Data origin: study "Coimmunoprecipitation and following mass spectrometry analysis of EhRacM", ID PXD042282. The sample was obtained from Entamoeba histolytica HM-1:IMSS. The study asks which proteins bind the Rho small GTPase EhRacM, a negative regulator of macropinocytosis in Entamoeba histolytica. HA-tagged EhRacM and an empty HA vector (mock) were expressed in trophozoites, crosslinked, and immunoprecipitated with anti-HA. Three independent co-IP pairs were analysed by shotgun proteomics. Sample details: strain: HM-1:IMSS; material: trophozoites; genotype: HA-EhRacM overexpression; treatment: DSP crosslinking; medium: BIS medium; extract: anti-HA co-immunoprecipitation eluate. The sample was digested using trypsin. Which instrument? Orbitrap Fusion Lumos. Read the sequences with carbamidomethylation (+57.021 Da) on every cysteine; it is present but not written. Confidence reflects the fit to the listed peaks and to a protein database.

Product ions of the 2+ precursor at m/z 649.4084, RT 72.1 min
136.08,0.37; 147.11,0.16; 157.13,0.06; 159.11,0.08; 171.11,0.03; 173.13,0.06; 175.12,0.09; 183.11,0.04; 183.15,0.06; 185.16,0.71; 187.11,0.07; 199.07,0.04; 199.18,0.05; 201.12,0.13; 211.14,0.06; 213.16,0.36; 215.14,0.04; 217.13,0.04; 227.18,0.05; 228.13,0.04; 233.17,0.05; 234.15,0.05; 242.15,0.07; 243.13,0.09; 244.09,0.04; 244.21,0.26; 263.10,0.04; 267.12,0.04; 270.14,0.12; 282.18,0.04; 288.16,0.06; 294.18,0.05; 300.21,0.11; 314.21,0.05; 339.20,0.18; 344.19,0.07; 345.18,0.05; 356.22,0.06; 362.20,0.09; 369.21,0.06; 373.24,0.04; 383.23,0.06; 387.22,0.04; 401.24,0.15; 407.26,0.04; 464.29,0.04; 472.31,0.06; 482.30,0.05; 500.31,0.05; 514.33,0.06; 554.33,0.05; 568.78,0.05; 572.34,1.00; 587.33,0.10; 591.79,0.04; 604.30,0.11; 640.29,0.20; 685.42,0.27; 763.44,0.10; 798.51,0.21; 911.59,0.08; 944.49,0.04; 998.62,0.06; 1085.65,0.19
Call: VLSSLLIPIQSK - firm, 99%
Theoretical neutral mass: 1296.8017 Da
Mass error: +0.4 ppm
Share of listed intensity explained: 66%
Cleavages seen: 9 of 11
Measured neutral mass: 1296.802 Da
Assignments: 147.11 (y1); 173.13 (internal LS-28); 183.11 (internal LS-18); 183.15 (internal IP-28); 185.16 (a2); 199.18 (internal LL-28); 201.12 (internal LS); 211.14 (internal IP); 213.16 (b2); 227.18 (internal LL); 234.15 (y2); 242.15 (internal IQ); 270.14 (internal LSS-18); 282.18 (b3-18); 288.16 (internal LSS); 314.21 (internal SLL); 339.20 (internal PIQ); 344.19 (y3-18); 345.18 (y3-17); 362.20 (y3); 369.21 (b4-18); 387.22 (b4); 401.24 (internal LSSL); 472.31 (a5); 482.30 (b5-18); 500.31 (b5); 554.33 (y5-18); 572.34 (y5); 685.42 (y6); 798.51 (y7); 911.59 (y8); 998.62 (y9); 1085.65 (y10)